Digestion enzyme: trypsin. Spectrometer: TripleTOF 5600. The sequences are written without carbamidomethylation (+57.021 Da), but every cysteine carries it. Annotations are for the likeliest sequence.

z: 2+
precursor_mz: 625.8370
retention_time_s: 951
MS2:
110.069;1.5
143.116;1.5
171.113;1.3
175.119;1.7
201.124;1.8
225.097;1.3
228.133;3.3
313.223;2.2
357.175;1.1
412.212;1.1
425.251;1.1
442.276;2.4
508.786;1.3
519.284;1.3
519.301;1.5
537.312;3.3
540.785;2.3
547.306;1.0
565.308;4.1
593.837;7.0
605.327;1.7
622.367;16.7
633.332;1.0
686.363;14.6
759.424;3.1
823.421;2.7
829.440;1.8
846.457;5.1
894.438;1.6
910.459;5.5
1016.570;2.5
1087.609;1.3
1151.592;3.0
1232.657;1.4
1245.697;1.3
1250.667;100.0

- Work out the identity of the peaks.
  y(1) +R = 175.119, y(4) +GPL = 442.276, y(6) +PM[Oxidation] = 686.363, y(7) +H = 823.421, y(7)^2 = 412.212, y(8) +S = 910.459, y(10)^2 +GL = 540.785, y(11) +A = 1151.592, b(2) +VA = 171.113, b(3) +G = 228.133, b(6) +LSH = 565.308, y(4)-NH3 = 425.251, y(6)-CH4SO = 622.367, y(7)-CH4SO = 759.424, y(8)-CH4SO = 846.457, y(10)-CH4SO = 1016.570, y(10)-CH4SO^2 = 508.786, y(11)-CH4SO = 1087.609, a(2) = 143.116, a(6) = 537.312, prec-CH4SO^2 = 593.837, prec = 1250.667, H immonium = 110.069

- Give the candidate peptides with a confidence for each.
  1) VAGLSHPM[Oxidation]GPLR	99%

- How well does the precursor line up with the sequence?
  Error in ppm: -0.5 (calculated m/z 625.8373).

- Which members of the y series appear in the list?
  y1, y4, y6, y7, y8, y10 and y11.

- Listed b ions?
  b2, b3 and b6.